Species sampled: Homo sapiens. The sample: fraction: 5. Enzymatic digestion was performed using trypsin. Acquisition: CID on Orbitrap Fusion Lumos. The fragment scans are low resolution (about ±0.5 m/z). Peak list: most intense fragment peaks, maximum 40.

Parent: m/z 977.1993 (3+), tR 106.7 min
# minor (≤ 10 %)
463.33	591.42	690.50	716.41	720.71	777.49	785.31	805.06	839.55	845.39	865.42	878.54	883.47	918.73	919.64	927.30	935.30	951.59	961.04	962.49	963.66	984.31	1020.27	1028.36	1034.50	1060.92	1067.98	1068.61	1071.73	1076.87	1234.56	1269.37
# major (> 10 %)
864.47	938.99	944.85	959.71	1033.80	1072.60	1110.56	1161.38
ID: [+229.1629]-GVS[+79.9663]QEK[+229.1629]EAQISSAIVSSVQSK[+229.1629] (0.40); [+229.1629]-GVSQEK[+229.1629]EAQIS[+79.9663]SAIVSSVQSK[+229.1629] (0.40); [+229.1629]-GVSQEK[+229.1629]EAQISS[+79.9663]AIVSSVQSK[+229.1629] (0.15)
The peaks do not settle the modification site.
Source protein: Splicing factor, suppressor of white-apricot homolog (SFSWAP, Q12872)
Species: Homo sapiens
Peak annotations under the best match: 944.85 is p-H3PO4+++, 1033.80 is b15++, 1161.38 is b18-H2O++, 864.47 is y6+, 1234.56 is b19++ or y10+, 963.66 is y7+, 591.42 is y3+, 777.49 is y5+, 935.30 is b14-H3PO4++, 1071.73 is b17-H3PO4++, 878.54 is b13-H3PO4++, 1060.92 is y16++, 839.55 is b11-H2O++, 690.50 is y4+, 1028.36 is b16-H3PO4++, 865.42 is y6+ 13C, 463.33 is y2+, 805.06 is b10++